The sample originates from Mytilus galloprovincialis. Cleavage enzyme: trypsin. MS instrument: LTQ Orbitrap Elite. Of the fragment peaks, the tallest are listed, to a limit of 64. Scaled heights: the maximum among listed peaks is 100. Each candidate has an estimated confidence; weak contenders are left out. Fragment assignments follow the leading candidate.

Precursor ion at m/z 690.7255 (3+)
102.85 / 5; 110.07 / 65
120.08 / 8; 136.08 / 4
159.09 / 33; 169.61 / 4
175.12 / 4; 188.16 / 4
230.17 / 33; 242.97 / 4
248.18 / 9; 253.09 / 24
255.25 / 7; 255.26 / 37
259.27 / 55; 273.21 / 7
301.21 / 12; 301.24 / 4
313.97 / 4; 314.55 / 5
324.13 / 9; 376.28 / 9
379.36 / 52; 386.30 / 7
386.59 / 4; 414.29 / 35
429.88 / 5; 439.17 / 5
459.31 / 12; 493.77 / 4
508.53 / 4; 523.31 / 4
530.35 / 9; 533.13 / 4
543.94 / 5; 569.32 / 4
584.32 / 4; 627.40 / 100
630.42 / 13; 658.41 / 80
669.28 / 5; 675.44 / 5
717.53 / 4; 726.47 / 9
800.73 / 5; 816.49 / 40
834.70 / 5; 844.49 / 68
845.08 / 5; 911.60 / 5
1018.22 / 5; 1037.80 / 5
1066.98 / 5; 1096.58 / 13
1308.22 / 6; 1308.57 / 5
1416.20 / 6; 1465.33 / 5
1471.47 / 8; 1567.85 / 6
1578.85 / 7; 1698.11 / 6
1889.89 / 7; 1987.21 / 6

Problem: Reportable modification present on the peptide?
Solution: Yes. Mods: a TMT 6/10/11-plex tag on the N-terminus, oxidation on M13 and a TMT 6/10/11-plex tag on K14.

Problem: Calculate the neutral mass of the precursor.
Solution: Multiplying (m/z − 1.00728) by 3 gives a neutral mass of 2069.155 Da.

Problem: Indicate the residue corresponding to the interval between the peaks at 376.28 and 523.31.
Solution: The separation is 147.03, consistent with methionine (M) with oxidation at residue mass 147.04.

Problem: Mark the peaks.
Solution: {"y1": 376.28, "y2": 523.31, "b1": 301.21, "b2": 414.29, "b4": 658.41, "b5": 844.49, "b7": 1096.58, "y2-CH4SO": 459.31, "y3-CH4SO": 530.35, "y4-CH4SO": 627.40, "y5-CH4SO": 726.47, "a1": 273.21, "a2": 386.30, "a4": 630.42, "a5": 816.49, "internal HDA": 324.13, "internal WHD": 439.17, "Imm-H": 110.07, "Imm-F": 120.08, "Imm-W": 159.09, "whole tag": 230.17}

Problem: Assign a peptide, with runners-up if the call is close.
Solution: (+229.16)-ALPFWHDAIVPAM(+15.99)K(+229.16)
Confidence: 0.99

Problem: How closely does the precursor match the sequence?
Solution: Theory gives m/z 690.7252; the error is then +0.4 ppm.

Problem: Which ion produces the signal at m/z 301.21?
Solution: The peak at m/z 301.21 is the ion b1, which here means the first residue (A), charge 1+.